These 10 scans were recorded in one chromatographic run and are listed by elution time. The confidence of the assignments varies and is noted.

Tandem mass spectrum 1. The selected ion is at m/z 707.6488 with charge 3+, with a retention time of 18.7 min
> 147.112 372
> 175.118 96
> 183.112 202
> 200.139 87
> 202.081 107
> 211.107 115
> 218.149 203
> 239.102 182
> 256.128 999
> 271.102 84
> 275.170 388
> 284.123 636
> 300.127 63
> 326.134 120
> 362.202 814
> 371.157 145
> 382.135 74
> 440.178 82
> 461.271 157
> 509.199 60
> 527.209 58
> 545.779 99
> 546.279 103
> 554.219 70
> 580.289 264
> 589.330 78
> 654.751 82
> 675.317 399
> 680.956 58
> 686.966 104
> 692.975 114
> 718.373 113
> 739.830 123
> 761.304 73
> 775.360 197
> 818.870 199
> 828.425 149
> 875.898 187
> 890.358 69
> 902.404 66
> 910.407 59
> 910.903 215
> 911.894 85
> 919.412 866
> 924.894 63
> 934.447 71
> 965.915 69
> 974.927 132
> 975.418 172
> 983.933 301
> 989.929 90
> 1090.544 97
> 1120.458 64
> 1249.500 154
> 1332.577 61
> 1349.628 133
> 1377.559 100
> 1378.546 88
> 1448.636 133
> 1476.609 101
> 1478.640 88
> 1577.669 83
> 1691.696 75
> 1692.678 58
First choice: [Carbamidomethyl]-PESNSAEGSDRSEEQVSGAK
Confidence in the match: fair
Measured neutral mass: 2119.925 Da
Peak annotations:
mz,ion
147.112,y1
218.149,y2
275.170,y3
362.202,y4
461.271,y5
589.330,y6
718.373,y7
934.447,y9
1090.544,y10
545.779,y10++
1349.628,y13
675.317,y13++
739.830,y14++
775.360,y15++
818.870,y16++
875.898,y17++
919.412,y18++
983.933,y19++
284.123,b2
371.157,b3
200.139,y2-H2O
910.407,y18-H2O++
910.903,y18-NH3++
974.927,y19-H2O++
975.418,y19-NH3++
554.219,b5-H2O
256.128,a2
202.081,int(SN)
546.279,y10++ isotope

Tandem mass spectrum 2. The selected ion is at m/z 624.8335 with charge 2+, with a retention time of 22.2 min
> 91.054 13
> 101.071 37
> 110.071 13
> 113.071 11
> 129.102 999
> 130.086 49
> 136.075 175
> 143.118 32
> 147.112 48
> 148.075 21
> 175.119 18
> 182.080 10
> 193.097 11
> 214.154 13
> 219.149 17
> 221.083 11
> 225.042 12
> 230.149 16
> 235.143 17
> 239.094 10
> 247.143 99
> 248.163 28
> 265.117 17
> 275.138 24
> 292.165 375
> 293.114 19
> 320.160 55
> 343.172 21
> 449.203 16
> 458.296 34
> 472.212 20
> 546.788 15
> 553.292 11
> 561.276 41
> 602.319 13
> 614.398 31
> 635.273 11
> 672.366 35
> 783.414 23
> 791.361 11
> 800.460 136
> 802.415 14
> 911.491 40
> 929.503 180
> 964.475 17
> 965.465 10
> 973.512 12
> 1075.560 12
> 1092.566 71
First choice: [Carbamidomethyl]-VYEGERPLTK
Confidence in the match: good
Mass error: +1.2 ppm
Cleavages seen: 7 of 9
Measured neutral mass: 1247.652 Da
Order not fixed by the main ion series: G4-E5, P7-L8
Peak annotations:
mz,ion
147.112,y1
248.163,y2
458.296,y4
614.398,y5
800.460,y7
929.503,y8
1092.566,y9
546.788,y9++
320.160,b2
449.203,b3
791.361,b6
130.086,y1-NH3
230.149,y2-H2O
911.491,y8-H2O
129.102,a1
292.165,a2
265.117,int(YE-CO)
293.114,int(YE)
343.172,int(GER)
472.212,int(EGER)
136.075,Imm-Y

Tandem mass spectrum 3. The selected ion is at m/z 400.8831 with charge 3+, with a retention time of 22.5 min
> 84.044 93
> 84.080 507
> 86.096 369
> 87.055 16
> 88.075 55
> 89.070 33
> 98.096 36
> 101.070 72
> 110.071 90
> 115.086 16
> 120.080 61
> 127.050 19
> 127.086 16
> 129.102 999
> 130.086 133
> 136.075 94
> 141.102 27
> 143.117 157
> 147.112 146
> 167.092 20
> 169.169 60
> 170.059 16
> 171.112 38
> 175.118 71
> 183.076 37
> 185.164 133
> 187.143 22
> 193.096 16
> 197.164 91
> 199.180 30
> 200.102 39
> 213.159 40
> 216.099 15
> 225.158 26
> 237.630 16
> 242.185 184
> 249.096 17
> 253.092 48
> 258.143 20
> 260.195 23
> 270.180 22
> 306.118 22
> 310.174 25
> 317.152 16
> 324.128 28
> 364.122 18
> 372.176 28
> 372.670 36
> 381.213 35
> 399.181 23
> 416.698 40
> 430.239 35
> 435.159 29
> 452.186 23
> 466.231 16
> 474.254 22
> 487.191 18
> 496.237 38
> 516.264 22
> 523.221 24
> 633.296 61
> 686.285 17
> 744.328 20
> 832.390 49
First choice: [Carbamidomethyl]-VLVAQHDAYK
Confidence in the match: fair
Measured neutral mass: 1199.627 Da
Peak annotations:
mz,ion
147.112,y1
310.174,y2
381.213,y3
496.237,y4
633.296,y5
317.152,y5++
832.390,y7
416.698,y7++
466.231,y8++
270.180,b2
130.086,y1-NH3
744.328,y6-NH3
372.176,y6-H2O++
372.670,y6-NH3++
129.102,a1
242.185,a2
143.117,int(VA-CO)
171.112,int(VA)
185.164,int(LV-CO)
200.102,int(AQ)
213.159,int(LV)
253.092,int(HD)
324.128,int(HDA)
452.186,int(AQHD)
487.191,int(HDAY)
84.044,Imm-Q-NH3
84.080,Imm-K-NH3
86.096,Imm-L/I
101.070,Imm-Q
110.071,Imm-H
136.075,Imm-Y

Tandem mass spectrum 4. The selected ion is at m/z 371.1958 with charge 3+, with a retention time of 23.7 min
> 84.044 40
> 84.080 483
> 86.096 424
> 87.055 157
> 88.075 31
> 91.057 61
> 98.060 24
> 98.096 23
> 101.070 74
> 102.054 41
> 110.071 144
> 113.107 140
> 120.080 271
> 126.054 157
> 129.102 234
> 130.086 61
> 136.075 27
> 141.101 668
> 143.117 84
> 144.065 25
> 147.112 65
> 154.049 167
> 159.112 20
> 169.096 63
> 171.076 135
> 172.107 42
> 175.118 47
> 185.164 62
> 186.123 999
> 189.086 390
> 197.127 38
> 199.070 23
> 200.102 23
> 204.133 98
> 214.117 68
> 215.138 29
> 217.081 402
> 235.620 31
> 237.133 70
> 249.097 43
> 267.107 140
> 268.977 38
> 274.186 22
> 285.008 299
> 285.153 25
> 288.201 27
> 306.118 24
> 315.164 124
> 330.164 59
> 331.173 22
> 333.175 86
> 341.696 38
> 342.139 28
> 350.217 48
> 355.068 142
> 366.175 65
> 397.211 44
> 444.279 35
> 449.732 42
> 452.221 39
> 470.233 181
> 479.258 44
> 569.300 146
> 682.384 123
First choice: unassigned
Measured neutral mass: 1110.566 Da

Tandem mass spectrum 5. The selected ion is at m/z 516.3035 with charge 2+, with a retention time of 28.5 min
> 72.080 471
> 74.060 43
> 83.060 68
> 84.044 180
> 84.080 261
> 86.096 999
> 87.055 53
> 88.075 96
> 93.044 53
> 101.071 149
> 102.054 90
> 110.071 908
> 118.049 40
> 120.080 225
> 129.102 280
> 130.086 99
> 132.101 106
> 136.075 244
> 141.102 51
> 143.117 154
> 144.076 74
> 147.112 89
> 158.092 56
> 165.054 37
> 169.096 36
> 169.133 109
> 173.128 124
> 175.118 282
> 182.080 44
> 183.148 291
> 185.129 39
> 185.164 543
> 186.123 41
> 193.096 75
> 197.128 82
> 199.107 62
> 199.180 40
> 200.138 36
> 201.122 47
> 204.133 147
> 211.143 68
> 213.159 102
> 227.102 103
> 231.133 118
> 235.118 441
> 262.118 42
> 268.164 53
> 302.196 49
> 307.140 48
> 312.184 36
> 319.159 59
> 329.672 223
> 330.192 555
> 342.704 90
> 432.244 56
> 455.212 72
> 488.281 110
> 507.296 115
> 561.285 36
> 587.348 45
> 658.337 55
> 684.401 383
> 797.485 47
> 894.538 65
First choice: HPLPVALER
Confidence in the match: firm
Mass error: +0.1 ppm
Cleavages seen: 6 of 8
Measured neutral mass: 1030.592 Da
Order not fixed by the main ion series: A6-E8
Peak annotations:
mz,ion
175.118,y1
488.281,y4
587.348,y5
684.401,y6
342.704,y6++
797.485,y7
894.538,y8
235.118,b2
158.092,y1-NH3
330.192,b3-H2O
507.296,prec-H2O++
169.133,int(PV-CO)
183.148,int(PL-CO)
185.129,int(AL)
197.128,int(PV)
211.143,int(PL)
268.164,int(PVA)
72.080,Imm-V
84.044,Imm-E-H2O
86.096,Imm-L/I
102.054,Imm-E
110.071,Imm-H

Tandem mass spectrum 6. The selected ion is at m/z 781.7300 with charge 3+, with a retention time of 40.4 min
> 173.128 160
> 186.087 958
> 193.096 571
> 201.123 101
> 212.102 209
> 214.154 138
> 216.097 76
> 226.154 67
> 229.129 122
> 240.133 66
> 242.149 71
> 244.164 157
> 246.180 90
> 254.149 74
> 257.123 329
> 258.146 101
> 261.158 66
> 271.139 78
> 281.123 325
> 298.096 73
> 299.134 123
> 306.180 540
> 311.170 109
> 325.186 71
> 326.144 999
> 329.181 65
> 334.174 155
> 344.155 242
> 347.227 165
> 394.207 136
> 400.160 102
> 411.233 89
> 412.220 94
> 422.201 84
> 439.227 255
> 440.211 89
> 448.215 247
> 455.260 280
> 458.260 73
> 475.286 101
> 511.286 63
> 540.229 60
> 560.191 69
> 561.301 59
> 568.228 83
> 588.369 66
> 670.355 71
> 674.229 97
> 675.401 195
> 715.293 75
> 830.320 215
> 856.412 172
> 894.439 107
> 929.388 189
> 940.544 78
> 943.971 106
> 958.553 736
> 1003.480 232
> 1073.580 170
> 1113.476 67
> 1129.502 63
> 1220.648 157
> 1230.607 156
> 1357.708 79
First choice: [Carbamidomethyl]-AGASIVGVNC[Carbamidomethyl]HFDPSVSLQTVK
Confidence in the match: fair
Measured neutral mass: 2342.168 Da
Peak annotations:
mz,ion
246.180,y2
347.227,y3
475.286,y4
588.369,y5
675.401,y6
958.553,y9
1073.580,y10
1220.648,y11
1357.708,y12
894.439,y16++
943.971,y17++
186.087,b2
257.123,b3
344.155,b4
458.260,y4-NH3
940.544,y9-H2O
670.355,y12-H2O++
326.144,b4-H2O
439.227,b5-H2O
229.129,a3
173.128,int(SI-CO)
201.123,int(SI)
214.154,int(LQ-CO)
216.097,int(GAS)
242.149,int(LQ)
271.139,int(GVN)
298.096,int(C[Carbamidomethyl]H)
311.170,int(SLQ-H2O)
329.181,int(SLQ)
400.160,int(HFD)
560.191,int(C[Carbamidomethyl]HFD)

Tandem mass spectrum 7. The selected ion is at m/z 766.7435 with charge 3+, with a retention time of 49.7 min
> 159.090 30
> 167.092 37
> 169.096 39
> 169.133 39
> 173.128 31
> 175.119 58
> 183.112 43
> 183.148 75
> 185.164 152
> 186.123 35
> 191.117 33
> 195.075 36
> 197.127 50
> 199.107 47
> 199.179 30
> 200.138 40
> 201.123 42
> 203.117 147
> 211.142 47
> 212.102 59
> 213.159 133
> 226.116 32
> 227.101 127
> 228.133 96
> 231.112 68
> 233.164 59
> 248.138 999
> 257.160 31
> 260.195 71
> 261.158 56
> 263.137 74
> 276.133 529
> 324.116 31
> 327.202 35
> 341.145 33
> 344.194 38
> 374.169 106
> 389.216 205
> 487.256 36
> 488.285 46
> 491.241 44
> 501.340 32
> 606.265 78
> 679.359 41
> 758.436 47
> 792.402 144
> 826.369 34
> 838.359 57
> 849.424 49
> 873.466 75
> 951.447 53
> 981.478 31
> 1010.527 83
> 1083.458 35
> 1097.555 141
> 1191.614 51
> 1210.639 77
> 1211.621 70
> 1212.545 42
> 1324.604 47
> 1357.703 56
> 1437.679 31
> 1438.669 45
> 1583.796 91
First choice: [Carbamidomethyl]-AFIVLNPEFLSHDQEQLIK
Confidence in the match: fair
Measured neutral mass: 2297.209 Da
Peak annotations:
mz,ion
260.195,y2
501.340,y4
758.436,y6
873.466,y7
1010.527,y8
1097.555,y9
1210.639,y10
1357.703,y11
679.359,y11++
1583.796,y13
792.402,y13++
849.424,y14++
276.133,b2
389.216,b3
488.285,b4
248.138,a2
173.128,int(LS-CO)
183.112,int(LS-H2O)
185.164,int(IV-CO)
199.107,int(PE-CO)
200.138,int(LN-CO)
201.123,int(LS)
212.102,int(NP)
213.159,int(IV)
227.101,int(PE)
228.133,int(LN)
233.164,int(FI-CO)
261.158,int(FI)
327.202,int(VLN)
341.145,int(NPE)
374.169,int(PEF)
487.256,int(PEFL)

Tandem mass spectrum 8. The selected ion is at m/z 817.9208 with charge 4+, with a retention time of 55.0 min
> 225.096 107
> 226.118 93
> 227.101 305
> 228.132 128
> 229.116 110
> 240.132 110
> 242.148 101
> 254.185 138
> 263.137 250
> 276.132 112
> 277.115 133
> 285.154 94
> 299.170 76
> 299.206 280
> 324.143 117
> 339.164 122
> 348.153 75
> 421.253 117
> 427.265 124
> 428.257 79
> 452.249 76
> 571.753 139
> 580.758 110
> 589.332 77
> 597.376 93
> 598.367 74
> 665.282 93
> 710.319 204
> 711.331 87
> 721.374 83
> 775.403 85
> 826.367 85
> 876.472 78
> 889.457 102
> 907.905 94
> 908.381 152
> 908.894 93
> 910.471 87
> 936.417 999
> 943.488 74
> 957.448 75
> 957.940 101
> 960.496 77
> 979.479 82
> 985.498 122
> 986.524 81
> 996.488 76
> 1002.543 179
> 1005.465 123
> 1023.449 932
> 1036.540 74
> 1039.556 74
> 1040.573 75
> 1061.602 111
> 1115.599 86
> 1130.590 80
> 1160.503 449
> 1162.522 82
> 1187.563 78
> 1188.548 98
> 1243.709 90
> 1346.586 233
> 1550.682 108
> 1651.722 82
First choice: [Carbamidomethyl]-IKQGLGLKFAELVYTGFWHSPEC[Carbamidomethyl]EFVR
Confidence in the match: fair
Measured neutral mass: 3267.654 Da
Peak annotations:
mz,ion
421.253,y3
710.319,y5
936.417,y7
1023.449,y8
1160.503,y9
580.758,y9++
1346.586,y10
1550.682,y12
1651.722,y13
826.367,y13++
907.905,y14++
1187.563,y19++
299.206,b2
427.265,b3
597.376,b5
571.753,y9-H2O++
665.282,y10-NH3++
1005.465,y16-NH3++
225.096,int(HS)
227.101,int(PE)
228.132,int(GLG)
263.137,int(VY)
277.115,int(EF)
299.170,int(QGL)
324.143,int(WH)
348.153,int(FAE)

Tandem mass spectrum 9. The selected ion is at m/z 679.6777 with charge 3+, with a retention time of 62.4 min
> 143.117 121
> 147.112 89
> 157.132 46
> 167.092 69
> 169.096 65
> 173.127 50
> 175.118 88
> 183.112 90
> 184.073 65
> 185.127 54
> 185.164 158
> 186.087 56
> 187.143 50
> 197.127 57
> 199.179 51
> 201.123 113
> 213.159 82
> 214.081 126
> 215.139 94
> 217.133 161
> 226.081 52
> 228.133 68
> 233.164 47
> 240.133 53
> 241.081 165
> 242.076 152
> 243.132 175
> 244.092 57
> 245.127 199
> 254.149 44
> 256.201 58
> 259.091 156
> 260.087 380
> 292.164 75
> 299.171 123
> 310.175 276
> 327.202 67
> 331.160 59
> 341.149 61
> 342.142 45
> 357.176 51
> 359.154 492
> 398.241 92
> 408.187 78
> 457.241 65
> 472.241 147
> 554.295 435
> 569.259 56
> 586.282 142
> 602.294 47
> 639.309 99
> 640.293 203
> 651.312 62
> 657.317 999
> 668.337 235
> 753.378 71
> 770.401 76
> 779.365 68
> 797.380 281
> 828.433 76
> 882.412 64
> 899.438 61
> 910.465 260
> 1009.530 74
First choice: [Carbamidomethyl]-SDVLNALEEVIENPFYK
Confidence in the match: fair
Measured neutral mass: 2036.011 Da
Peak annotations:
mz,ion
147.112,y1
310.175,y2
457.241,y3
554.295,y4
668.337,y5
797.380,y6
910.465,y7
1009.530,y8
260.087,b2
359.154,b3
472.241,b4
586.282,b5
657.317,b6
770.401,b7
899.438,b8
292.164,y2-H2O
651.312,y5-NH3
779.365,y6-H2O
242.076,b2-H2O
569.259,b5-NH3
639.309,b6-H2O
640.293,b6-NH3
753.378,b7-NH3
882.412,b8-NH3
331.160,a3
157.132,int(AL-CO)
185.127,int(AL)
185.164,int(VL-CO)
186.087,int(NA)
213.159,int(VL)
215.139,int(LE-CO)
217.133,int(PF-CO)
226.081,int(EN-H2O)
228.133,int(LN)
241.081,int(EE-H2O)
243.132,int(LE)
244.092,int(EN)
245.127,int(PF)
259.091,int(EE)
299.171,int(LNA)
327.202,int(VLN)
357.176,int(IEN)
398.241,int(VLNA)
408.187,int(PFY)

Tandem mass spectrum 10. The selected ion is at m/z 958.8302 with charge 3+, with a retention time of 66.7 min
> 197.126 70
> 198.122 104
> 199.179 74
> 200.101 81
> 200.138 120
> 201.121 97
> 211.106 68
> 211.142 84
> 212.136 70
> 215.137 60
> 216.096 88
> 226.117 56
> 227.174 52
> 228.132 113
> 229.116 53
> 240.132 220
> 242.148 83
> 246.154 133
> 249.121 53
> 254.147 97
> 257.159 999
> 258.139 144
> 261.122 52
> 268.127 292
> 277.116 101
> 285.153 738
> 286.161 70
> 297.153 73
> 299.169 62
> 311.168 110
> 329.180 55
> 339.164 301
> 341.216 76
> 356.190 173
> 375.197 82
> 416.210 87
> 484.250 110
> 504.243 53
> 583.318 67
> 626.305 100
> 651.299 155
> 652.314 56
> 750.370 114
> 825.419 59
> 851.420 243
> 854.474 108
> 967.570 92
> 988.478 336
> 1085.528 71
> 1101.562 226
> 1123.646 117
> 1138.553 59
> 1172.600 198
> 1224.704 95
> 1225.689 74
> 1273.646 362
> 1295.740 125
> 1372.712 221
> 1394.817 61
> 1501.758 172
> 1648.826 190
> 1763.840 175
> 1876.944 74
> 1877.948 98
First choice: [Carbamidomethyl]-NLAQVSTNLLDFEVTALHTVFEEAR
Confidence in the match: fair
Measured neutral mass: 2873.469 Da
Peak annotations:
mz,ion
246.154,y2
375.197,y3
504.243,y4
651.299,y5
750.370,y6
851.420,y7
988.478,y8
1101.562,y9
1172.600,y10
1273.646,y11
1372.712,y12
1501.758,y13
1648.826,y14
1763.840,y15
1876.944,y16
285.153,b2
356.190,b3
484.250,b4
583.318,b5
268.127,b2-NH3
339.164,b3-NH3
257.159,a2
199.179,int(LL-CO)
200.101,int(AQ)
200.138,int(QV-CO)
201.121,int(VT)
216.096,int(TN)
227.174,int(LL)
228.132,int(QV)
229.116,int(LD)
249.121,int(FE-CO)
277.116,int(FE)
299.169,int(AQV)
311.168,int(TNL-H2O)
329.180,int(TNL)
341.216,int(NLL)
416.210,int(QVST)
1877.948,y16 isotope

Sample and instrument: Experimental condition: genotype: wild type. Protein digestion was performed with trypsin. The experiment used HCD for fragmentation.